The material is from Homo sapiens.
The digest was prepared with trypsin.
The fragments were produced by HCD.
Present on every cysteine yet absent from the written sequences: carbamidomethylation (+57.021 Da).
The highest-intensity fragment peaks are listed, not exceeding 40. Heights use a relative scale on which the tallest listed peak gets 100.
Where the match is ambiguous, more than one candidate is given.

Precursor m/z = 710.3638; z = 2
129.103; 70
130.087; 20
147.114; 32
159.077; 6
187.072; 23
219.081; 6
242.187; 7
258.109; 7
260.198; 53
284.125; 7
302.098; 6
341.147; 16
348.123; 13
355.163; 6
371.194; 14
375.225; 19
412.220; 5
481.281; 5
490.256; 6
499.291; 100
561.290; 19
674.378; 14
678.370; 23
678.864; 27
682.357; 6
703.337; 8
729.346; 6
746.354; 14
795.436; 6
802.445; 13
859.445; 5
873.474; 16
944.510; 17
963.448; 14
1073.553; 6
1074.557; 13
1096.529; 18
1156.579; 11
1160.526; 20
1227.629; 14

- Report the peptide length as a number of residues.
  Length: 13 residues.

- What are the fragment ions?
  {"147.114": "y1", "260.198": "y2", "375.225": "y3", "490.256": "y4", "561.290": "y5", "674.378": "y6", "802.445": "y7", "873.474": "y8", "944.510": "y9", "1073.553": "y10", "746.354": "b7", "859.445": "b8", "1160.526": "b11", "129.103": "y1-H2O", "130.087": "y1-NH3", "242.187": "y2-H2O", "1227.629": "y12-CH4SO", "412.220": "b4-CH4SO", "682.357": "b7-CH4SO", "795.436": "b8-CH4SO", "1096.529": "b11-CH4SO", "678.370": "p-CH4SO 2+", "302.098": "internal ADD", "348.123": "internal AM(+15.99)E"}

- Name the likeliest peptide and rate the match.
  KAM(+15.99)EAAQLADDLK, probability 99%

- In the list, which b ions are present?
  b7, b8 and b11.

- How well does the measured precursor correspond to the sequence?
  That is an error of +3.9 ppm, since the calculated m/z is 710.3610.

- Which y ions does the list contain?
  y1, y2, y3, y4, y5, y6, y7, y8, y9 and y10.

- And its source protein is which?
  E3 ubiquitin-protein ligase BRE1A (RNF20, Q5VTR2), residues 836 to 848.